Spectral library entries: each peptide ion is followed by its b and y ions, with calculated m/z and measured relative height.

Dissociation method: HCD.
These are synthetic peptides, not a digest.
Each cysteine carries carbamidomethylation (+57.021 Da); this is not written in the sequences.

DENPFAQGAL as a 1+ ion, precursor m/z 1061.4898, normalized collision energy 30
(359.120 1000) [b3]
(703.377 720) [y7]
(456.173 600) [b4]
(674.278 460) [b6]
(245.077 420) [b2]
(802.337 310) [b7]
(859.358 310) [b8]
(603.241 300) [b5]
(388.219 250) [y4]
(459.256 190) [y5]
(132.102 80) [y1]
(930.395 70) [b9]

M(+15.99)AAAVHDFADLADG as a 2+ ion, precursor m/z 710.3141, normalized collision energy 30
(523.224 1000) [b10(2+)]
(1045.441 890) [b10]
(191.066 250) [y2]
(219.080 220) [b2]
(1158.525 160) [b11]
(290.117 130) [b3]
(565.759 110) [y11(2+)]
(930.414 110) [b9]
(712.308 90) [b7]
(262.103 80) [y3]
(361.154 70) [b4]
(579.766 70) [b11(2+)]
(859.377 70) [b8]
(1130.511 70) [y11]
(430.192 60) [b8(2+)]
(1229.562 60) [b12]
(465.711 50) [b9(2+)]
(597.281 50) [b6]
(1201.548 40) [y12]
(375.187 30) [y4]
(460.222 30) [b5]
(356.658 20) [b7(2+)]
(530.241 20) [y10(2+)]
(615.285 20) [b12(2+)]

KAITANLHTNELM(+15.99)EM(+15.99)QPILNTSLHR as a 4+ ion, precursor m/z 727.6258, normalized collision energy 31
(727.385 1000) [y6]
(840.469 400) [y7]
(1050.605 390) [y9]
(727.875 300) [y12(2+)]
(791.898 220) [b14(2+)]
(597.317 150) [b11(2+)]
(653.859 150) [b12(2+)]
(525.806 120) [y9(2+)]
(929.445 110) [b16(2+)]
(175.119 100) [y1]
(613.342 100) [y5]
(865.416 100) [b15(2+)]
(577.280 90) [b15(3+)]
(512.294 70) [y4]
(953.553 70) [y8]
(312.178 50) [y2]
(425.262 50) [y3]
(485.254 40) [b13(3+)]
(1178.664 40) [y10]
(200.139 30) [b2]
(313.223 30) [b3]
(528.268 30) [b14(3+)]
(712.435 30) [b7]
(420.738 20) [y7(2+)]
(532.796 20) [b10(2+)]
(619.966 20) [b16(3+)]
(801.392 20) [y13(2+)]
(849.494 20) [b8]
(922.456 20) [y15(2+)]
(1306.711 20) [b12]
(364.196 10) [y6(2+)]
(436.242 10) [b12(3+)]
(485.586 10) [y12(3+)]
(770.384 10) [y19(3+)]
(1193.627 10) [b11]

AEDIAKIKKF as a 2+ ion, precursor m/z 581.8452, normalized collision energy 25
(499.306 1000) [b9(2+)]
(481.805 380) [y8(2+)]
(316.114 280) [b3]
(294.181 270) [y2]
(734.492 240) [y6]
(741.414 190) [b7]
(201.087 170) [b2]
(869.509 170) [b8]
(962.603 160) [y8]
(546.327 130) [y9(2+)]
(663.455 110) [y5]
(424.292 100) [y7(2+)]
(429.198 90) [b4]
(422.276 80) [y3]
(500.235 80) [b5]
(535.360 70) [y4]
(847.576 70) [y7]
(628.330 50) [b6]
(166.086 40) [y1]
(997.604 20) [b9]

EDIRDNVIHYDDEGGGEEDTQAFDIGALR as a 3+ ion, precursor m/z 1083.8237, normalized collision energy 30
(955.484 1000) [b8]
(529.346 590) [y5]
(546.775 480) [b9(2+)]
(1147.993 450) [y21(2+)]
(743.332 380) [b6]
(842.400 380) [b7]
(862.478 340) [y8]
(1091.584 340) [y10]
(1092.543 340) [b9]
(685.820 280) [b11(2+)]
(791.441 280) [y7]
(416.262 270) [y4]
(807.855 250) [b13(2+)]
(957.909 240) [b17(2+)]
(644.373 220) [y6]
(1079.943 190) [b19(2+)]
(1206.611 180) [y11]
(175.119 170) [y1]
(990.537 170) [y9]
(1335.654 170) [y12]
(864.877 150) [b15(2+)]
(1022.430 150) [b18(2+)]
(836.366 120) [b14(2+)]
(893.387 100) [b16(2+)]
(1230.015 100) [b22(2+)]
(629.289 90) [b5]
(1361.063 90) [b24(2+)]
(1635.761 90) [y16]
(628.307 50) [b10(2+)]
(1130.467 50) [b20(2+)]
(1255.607 50) [b10]
(1578.740 50) [y15]
(1764.803 50) [y17]
(288.203 40) [y2]
(1079.464 40) [y20(2+)]
(1194.497 40) [b21(2+)]
(1485.661 40) [b12]
(1521.718 40) [y14]
(514.262 30) [b4]
(245.077 20) [b2]